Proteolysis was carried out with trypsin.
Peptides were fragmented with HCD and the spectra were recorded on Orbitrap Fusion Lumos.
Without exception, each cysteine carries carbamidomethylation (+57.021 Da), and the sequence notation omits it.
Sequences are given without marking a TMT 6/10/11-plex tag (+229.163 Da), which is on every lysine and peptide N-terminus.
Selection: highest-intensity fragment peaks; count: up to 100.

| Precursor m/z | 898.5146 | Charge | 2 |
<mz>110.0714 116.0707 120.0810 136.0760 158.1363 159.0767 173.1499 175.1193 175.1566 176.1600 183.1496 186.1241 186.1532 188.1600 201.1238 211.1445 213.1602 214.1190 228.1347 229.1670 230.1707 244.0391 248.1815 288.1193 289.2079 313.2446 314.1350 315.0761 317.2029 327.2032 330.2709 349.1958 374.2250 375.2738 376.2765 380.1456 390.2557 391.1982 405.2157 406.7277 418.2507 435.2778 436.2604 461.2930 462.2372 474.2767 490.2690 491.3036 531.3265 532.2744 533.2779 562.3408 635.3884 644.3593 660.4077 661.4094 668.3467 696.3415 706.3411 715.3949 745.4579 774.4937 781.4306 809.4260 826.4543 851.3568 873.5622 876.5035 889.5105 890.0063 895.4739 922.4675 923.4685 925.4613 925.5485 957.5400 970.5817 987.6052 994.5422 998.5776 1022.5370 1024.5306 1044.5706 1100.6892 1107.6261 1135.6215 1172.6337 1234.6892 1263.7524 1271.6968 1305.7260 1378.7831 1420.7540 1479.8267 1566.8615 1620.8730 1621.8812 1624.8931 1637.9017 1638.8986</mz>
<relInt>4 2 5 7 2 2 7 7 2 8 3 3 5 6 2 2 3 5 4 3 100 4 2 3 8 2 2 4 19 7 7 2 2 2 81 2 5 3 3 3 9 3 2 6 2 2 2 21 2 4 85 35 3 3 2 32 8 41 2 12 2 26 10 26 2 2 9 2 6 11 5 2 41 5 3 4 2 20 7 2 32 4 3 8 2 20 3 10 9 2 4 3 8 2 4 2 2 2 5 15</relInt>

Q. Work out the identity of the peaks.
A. 136.0760: imm(Y), 186.1241: internal-NV-CO, 213.1602: internal-VI, 214.1190: internal-NV, 228.1347: internal-IN, 230.1707: cleaved tag, 289.2079: a1, 317.2029: b1, 327.2032: internal-INV, 376.2765: y1, 380.1456: internal-TDY, 390.2557: a2, 391.1982: internal-YIN, 418.2507: b2, 474.2767: y2-NH3, 490.2690: internal-YINV, 491.3036: y2, 533.2779: b3, 562.3408: y3, 661.4094: y4, 668.3467: a4, 696.3415: b4, 774.4937: y5, 781.4306: a5, 809.4260: b5, 873.5622: y6, 889.5105: prec-H2O++, 890.0063: prec-NH3++, 895.4739: a6, 923.4685: b6, 970.5817: y7-NH3, 987.6052: y7, 994.5422: a7, 1022.5370: b7, 1100.6892: y8, 1107.6261: a8, 1135.6215: b8, 1234.6892: b9, 1263.7524: y9, 1305.7260: b10, 1378.7831: y10, 1420.7540: b11, 1479.8267: y11

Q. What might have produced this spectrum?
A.
1) STDYINVIVADK - 0.99

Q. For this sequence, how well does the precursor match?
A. The m/z calculates to 898.5139, so the error is +0.7 ppm.

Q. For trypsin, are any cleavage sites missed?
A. No missed cleavages.